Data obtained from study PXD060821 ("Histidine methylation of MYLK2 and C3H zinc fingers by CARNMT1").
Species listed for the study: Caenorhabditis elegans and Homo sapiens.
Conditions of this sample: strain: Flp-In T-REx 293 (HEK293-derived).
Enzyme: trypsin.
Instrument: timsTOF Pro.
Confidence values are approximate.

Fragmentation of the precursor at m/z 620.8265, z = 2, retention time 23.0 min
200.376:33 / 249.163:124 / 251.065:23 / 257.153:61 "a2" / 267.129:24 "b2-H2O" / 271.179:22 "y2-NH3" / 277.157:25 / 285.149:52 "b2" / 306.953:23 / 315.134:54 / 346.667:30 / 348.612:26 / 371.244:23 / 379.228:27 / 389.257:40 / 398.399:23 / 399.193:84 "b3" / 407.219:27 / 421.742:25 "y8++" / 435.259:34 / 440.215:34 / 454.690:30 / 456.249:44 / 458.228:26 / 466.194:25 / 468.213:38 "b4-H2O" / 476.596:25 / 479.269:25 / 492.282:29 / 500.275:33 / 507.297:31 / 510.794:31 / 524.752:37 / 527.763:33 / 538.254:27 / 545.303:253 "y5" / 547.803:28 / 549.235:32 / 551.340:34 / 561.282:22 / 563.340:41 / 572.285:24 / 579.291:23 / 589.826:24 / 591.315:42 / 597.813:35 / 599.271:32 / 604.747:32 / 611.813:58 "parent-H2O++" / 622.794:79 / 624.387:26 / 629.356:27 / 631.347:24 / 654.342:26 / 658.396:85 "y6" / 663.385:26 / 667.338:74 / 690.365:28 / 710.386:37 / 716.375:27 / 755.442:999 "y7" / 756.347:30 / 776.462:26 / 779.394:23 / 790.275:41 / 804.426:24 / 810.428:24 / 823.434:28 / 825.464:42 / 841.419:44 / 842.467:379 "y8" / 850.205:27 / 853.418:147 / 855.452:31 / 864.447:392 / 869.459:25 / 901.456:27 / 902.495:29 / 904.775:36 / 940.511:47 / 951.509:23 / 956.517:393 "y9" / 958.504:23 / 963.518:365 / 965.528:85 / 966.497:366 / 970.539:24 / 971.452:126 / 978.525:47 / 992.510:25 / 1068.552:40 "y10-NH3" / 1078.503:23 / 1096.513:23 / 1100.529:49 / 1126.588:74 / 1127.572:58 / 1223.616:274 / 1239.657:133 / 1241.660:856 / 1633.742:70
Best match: (+42.01)-LENSPLGEALR
Probability: 0.25
Could also be: none of these [0.75]